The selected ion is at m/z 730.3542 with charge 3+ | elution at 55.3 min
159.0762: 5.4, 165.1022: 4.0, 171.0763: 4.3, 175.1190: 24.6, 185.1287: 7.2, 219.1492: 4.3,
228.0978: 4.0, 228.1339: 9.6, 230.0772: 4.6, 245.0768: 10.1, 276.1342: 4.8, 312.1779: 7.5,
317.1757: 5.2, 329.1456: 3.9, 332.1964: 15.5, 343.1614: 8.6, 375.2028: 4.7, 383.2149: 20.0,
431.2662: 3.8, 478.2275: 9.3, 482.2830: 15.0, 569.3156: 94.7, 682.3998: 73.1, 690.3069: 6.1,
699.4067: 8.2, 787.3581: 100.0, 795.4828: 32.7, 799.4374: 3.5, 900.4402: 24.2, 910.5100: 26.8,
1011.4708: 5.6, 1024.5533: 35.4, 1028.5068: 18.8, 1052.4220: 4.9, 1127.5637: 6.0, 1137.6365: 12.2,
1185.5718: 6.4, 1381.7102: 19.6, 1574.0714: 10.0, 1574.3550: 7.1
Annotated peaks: y1 175.12, y2 312.18, y3 383.21, y4 482.28, y5 569.32, y6 682.40, y7 795.48, y8 910.51, y9 1024.55, y10 1137.64, y12 1381.71, b2 159.08, b10 1052.42, b3-H2O 228.10, b4-H2O 329.15, LN internal 228.13, ND internal 230.08, DE internal 245.08, LND internal 343.16
Possible sequences:
#1 GTSTTM(+15.99)NVDELNDLISVAHR - 0.99
Chemical formula: C89H149N27O35S
Precursor mass error: -1.0 ppm
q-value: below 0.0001
Measured neutral mass: 2188.041 Da
Residues the ladder does not order: G1-T2, S3-V8, D9-E10

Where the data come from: Species sampled: Schistosoma mansoni. Recorded for this sample: material: esophageal fragment; time: adult, 45 days after mouse infection. Protein digestion was performed with trypsin.